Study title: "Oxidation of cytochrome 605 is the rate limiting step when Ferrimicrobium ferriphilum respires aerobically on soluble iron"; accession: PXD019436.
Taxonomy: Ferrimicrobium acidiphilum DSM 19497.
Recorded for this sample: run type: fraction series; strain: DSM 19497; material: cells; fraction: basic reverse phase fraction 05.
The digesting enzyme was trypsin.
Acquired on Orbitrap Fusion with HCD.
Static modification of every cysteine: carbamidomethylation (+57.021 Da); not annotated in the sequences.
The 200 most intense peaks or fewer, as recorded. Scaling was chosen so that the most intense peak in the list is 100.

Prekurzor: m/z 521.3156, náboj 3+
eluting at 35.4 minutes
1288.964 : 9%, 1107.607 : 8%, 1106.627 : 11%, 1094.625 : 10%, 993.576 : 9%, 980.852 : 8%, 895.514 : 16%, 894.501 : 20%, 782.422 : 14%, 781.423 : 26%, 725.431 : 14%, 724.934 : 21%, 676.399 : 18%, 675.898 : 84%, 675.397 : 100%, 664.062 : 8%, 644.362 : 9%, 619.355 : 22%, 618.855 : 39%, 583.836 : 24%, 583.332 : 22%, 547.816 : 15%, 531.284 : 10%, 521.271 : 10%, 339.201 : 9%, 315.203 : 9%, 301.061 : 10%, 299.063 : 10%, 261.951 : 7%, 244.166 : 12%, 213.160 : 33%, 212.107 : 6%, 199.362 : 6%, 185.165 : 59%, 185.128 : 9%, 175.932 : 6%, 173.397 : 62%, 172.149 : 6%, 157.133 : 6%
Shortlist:
- IVLAATVLHLSEAPK (prob. 0.99)
Modifications: none; Mass error: +0.7 ppm; Intensity explained: 75%; Protein: Replication-associated recombination protein A (rarA, A0A0D8FQA4); Residues: 318-332; Taxon: Ferrimicrobium acidiphilum; Neutral mass: 1560.925 Da; Residues the ladder does not order: S11-E12, P14-K15
Annotation: 157.133 LA-CO internal, 185.128 LA internal, 185.165 a2, 213.160 b2, 244.166 y2, 315.203 y3, 531.284 y5, 547.816 y10^2, 583.332 y11^2, 583.836 y11^2 iso1, 618.855 y12^2, 619.355 y12^2 iso1, 644.362 y6, 675.397 y13^2, 675.898 y13^2 iso1, 676.399 y13^2 iso2, 724.934 y14^2, 725.431 y14^2 iso1, 781.423 y7, 782.422 y7 iso1, 894.501 y8, 993.576 y9, 1094.625 y10